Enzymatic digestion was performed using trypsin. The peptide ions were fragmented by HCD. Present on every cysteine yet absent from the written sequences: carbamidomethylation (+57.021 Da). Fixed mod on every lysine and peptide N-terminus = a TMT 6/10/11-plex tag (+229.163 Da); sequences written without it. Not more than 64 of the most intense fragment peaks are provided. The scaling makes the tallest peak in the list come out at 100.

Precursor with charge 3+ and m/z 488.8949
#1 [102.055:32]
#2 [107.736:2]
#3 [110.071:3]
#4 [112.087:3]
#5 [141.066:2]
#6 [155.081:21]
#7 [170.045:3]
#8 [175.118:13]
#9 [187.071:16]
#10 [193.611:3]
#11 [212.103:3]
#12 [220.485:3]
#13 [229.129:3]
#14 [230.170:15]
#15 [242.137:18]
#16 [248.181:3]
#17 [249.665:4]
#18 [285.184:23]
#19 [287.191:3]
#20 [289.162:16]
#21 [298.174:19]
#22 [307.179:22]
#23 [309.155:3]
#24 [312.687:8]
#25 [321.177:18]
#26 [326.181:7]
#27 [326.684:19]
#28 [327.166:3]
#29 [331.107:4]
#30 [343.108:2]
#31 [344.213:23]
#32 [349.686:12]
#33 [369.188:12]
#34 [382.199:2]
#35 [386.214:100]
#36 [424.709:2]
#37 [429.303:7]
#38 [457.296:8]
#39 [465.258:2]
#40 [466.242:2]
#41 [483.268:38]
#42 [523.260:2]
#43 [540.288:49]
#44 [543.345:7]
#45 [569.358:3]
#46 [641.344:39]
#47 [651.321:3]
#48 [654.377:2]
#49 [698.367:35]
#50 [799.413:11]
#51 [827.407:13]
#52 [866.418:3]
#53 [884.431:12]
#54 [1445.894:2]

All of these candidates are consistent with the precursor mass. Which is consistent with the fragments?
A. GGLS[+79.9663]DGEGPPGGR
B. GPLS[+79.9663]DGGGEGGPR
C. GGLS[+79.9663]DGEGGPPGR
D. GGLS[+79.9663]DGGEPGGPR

Option A. Compare the matched b and y ions: 10 for A, 4 for B, 7 for C and 8 for D.

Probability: 0.99
Ions assigned: 102.06 is E immonium, 112.09 is R-NH3 immonium, 155.08 is internal-GP, 175.12 is y1, 187.07 is internal-GE, 193.61 is y4^2, 212.10 is internal-PGG, 230.17 is whole tag, 242.14 is y5^2, 287.19 is b1, 289.16 is y3, 309.16 is internal-GPPG, 344.21 is b2, 369.19 is y4-NH3, 386.21 is y4, 429.30 is a3, 457.30 is b3, 466.24 is y5-NH3, 483.27 is y5, 523.26 is y6-NH3, 540.29 is y6, 641.34 is b5-H3PO4, 651.32 is y7-H2O, 698.37 is b6-H3PO4, 827.41 is b7-H3PO4, 884.43 is b8-H3PO4